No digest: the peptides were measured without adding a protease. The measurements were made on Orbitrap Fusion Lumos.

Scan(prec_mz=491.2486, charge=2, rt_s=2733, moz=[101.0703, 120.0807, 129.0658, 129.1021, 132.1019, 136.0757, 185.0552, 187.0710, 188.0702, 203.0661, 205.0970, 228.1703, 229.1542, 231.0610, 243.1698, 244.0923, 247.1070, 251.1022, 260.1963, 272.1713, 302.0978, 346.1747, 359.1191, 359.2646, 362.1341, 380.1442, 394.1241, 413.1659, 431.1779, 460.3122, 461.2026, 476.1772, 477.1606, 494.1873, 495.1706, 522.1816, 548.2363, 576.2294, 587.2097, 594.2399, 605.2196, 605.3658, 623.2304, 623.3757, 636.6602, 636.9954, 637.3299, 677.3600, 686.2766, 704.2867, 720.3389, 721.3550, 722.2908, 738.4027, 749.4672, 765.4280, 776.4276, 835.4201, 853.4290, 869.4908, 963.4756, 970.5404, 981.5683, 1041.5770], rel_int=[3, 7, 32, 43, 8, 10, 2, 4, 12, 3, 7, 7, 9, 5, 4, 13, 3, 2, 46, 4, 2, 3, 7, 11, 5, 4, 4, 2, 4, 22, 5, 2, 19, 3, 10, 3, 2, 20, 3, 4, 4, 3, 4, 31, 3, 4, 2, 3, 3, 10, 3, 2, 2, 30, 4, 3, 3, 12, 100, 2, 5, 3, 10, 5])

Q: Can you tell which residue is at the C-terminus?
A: L/I = leucine or isoleucine.

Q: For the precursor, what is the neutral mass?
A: 980.483 Da, found by subtracting 1.00728 from the m/z and multiplying the difference by 2.

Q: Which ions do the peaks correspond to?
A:
y1	132.1019
y2	260.1963
y3	359.2646
y4	460.3122
y5	623.3757
y6	738.4027
y7	853.4290
b2	129.0658
b3	244.0923
b4	359.1191
b5	522.1816
b6	623.2304
b7	722.2908
y2-17	243.1698
y5-18	605.3658
y7-18	835.4201
b6-18	605.2196
b7-18	704.2867
a2	101.0703
a5	494.1873
AD internal	187.0710
DD-28 internal	203.0661
VK internal	228.1703
DD internal	231.0610
ADD internal	302.0978
DYT-18 internal	362.1341
DYT internal	380.1442
DDY internal	394.1241
DDYT internal	495.1706
imm. Y	136.0757

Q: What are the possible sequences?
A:
- GADDYTVKL (0.99)

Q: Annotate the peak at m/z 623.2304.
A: What appears at m/z 623.2304 is b6, namely the first 6 residues (GADDYT), charge 1+.

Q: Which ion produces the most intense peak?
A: It is y7 at m/z 853.4290: the last 7 residues (DDYTVKL), charge 1+.